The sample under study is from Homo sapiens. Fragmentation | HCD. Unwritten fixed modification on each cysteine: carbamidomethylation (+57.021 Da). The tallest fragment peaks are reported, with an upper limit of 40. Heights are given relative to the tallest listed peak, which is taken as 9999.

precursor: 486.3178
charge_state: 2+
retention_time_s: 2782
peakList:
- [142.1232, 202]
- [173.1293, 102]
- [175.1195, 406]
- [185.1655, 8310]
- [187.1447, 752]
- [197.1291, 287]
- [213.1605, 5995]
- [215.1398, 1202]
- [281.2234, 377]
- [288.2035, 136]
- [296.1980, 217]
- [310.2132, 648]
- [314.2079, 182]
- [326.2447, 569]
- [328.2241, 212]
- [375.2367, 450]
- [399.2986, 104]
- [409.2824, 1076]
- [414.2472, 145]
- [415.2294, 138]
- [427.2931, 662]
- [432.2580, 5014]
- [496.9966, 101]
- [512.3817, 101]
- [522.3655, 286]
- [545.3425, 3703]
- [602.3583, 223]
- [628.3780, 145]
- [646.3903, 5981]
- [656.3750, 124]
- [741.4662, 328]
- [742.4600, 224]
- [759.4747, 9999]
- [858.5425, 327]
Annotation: [(175.12, "y1"), (288.20, "y2"), (375.24, "y3"), (432.26, "y4"), (545.34, "y5"), (646.39, "y6"), (759.47, "y7"), (858.54, "y8"), (213.16, "b2"), (326.24, "b3"), (427.29, "b4"), (414.25, "y4-H2O"), (415.23, "y4-NH3"), (628.38, "y6-H2O"), (741.47, "y7-H2O"), (409.28, "b4-H2O"), (522.37, "b5-H2O"), (185.17, "a2"), (399.30, "a4"), (187.14, "IT-CO internal"), (197.13, "IT-H2O internal"), (215.14, "IT internal"), (296.20, "VIT-H2O internal"), (310.21, "ITL-H2O internal"), (314.21, "VIT internal"), (328.22, "ITL internal")]
Assignment: LVITLGSLR - confident, 99%
Mass error: +3.6 ppm; Explained intensity: 97%; Cleavages seen: 8 of 8; Protein match: Nuclear receptor-interacting protein 3 (NRIP3, Q9NQ35); Protein's organism: Homo sapiens; Precursor neutral mass: 970.621 Da; Order not shown by the fragments: none